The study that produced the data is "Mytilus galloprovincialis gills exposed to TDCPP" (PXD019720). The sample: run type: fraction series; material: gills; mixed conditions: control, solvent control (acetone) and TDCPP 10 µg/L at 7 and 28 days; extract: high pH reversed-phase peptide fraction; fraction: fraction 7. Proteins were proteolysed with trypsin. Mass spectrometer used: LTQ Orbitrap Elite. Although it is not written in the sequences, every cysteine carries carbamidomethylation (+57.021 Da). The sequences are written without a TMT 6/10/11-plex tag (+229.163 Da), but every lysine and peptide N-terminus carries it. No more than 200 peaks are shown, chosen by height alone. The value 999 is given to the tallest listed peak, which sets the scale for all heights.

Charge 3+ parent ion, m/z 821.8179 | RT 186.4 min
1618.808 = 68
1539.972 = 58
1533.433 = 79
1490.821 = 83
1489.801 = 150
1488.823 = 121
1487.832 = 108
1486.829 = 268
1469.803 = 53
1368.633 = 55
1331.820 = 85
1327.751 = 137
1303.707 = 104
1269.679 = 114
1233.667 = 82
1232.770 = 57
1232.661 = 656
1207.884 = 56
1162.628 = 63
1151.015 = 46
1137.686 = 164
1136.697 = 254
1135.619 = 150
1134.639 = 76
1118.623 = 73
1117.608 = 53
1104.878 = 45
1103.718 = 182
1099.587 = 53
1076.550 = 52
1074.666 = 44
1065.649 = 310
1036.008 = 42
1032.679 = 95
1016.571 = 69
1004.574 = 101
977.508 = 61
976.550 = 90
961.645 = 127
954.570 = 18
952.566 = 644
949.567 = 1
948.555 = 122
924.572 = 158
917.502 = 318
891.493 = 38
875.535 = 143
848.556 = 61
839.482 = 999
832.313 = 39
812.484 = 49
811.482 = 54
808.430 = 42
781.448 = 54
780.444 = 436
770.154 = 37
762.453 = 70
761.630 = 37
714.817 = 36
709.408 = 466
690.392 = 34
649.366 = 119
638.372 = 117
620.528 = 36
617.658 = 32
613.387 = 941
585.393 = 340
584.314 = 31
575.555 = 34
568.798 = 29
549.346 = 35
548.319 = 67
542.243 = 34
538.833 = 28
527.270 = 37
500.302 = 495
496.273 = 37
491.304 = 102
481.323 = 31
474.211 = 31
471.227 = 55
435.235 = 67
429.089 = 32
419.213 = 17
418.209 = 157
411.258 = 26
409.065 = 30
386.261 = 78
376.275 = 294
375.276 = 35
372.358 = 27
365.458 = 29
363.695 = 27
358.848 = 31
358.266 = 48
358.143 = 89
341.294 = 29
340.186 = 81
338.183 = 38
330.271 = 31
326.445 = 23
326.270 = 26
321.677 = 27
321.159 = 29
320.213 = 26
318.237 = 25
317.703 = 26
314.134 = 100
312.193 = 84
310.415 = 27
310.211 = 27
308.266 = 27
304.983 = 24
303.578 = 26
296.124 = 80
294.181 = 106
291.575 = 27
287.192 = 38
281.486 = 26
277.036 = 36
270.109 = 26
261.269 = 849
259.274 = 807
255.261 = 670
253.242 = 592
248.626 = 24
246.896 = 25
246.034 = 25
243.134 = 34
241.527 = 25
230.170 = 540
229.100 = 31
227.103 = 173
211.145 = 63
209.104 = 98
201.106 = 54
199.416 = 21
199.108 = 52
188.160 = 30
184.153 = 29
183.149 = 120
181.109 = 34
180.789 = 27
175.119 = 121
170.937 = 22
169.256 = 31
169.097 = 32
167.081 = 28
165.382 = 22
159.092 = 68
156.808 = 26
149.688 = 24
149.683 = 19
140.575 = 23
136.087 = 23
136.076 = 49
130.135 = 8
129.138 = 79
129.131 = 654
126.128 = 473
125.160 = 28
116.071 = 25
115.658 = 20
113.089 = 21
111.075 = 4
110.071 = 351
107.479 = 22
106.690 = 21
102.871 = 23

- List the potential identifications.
  GVNIPEIIAPITVHAAFDK
Probability correct: 99%

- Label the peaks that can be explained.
  110.071 H immonium | 111.075 H immonium isotope | 126.128 reporter ion | 129.131 reporter ion | 129.138 reporter ion | 130.135 reporter ion | 230.170 intact tag | 287.192 b1 | 294.181 internal-PIT-H2O | 312.193 internal-PIT | 338.183 internal-TVH | 340.186 internal-IPE | 358.266 a2 | 376.275 y1 | 386.261 b2 | 411.258 internal-PITV | 491.304 y2 | 500.302 b3 | 548.319 internal-PITVH | 585.393 a4 | 613.387 b4 | 638.372 y3 | 709.408 y4 | 780.444 y5 | 781.448 y5 isotope | 811.482 a6 | 812.484 a6 isotope | 839.482 b6 | 917.502 y6 | 924.572 a7 | 952.566 b7 | 1016.571 y7 | 1065.649 b8 | 1327.751 y10

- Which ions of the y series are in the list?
  y1, y2, y3, y4, y5, y6, y7 and y10.

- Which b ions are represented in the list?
  b1, b2, b3, b4, b6, b7 and b8.

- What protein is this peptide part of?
  Sphingosine-1-phosphate lyase 1 (MGAL_10B073146, A0A8B6EIK1), residues 220 to 238.